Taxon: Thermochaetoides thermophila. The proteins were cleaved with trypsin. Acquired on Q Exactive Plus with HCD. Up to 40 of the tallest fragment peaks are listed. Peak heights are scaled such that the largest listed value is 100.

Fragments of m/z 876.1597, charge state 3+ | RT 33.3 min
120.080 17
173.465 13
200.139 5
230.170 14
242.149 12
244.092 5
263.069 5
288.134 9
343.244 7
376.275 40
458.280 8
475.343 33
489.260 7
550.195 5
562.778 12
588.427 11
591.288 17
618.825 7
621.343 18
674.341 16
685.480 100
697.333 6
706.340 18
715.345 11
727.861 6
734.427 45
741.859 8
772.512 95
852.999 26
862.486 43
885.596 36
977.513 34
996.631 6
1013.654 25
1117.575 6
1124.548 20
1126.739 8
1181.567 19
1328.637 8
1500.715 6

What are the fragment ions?
y1 376.275, y2 475.343, y3 588.427, y4 685.480, y4++ 343.244, y5 772.512, y6 885.596, y7 1013.654, y8 1126.739, b2 458.280, b3 621.343, b4 734.427, b5 862.486, b6 977.513, b7 1124.548, b8 1181.567, b9 1328.637, b11 1500.715, y7-NH3 996.631, b8-CH4SO 1117.575, IQ internal 242.149, QD internal 244.092, DM[+15.9949] internal 263.069, Imm-F 120.080, whole tag 230.170

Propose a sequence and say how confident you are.
1) [+229.1629]-LDYIQDM[+15.9949]GFTAIQISPIVK[+229.1629] (99%)

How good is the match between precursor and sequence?
Since the calculated m/z is 876.1571, the error works out to +3.0 ppm.

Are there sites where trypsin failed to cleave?
There are none.

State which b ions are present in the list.
b2, b3, b4, b5, b6, b7, b8, b9 and b11.

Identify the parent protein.
alpha-amylase (CTHT_0020660, G0S3D9, Chaetomium thermophilum), residues 69 to 87.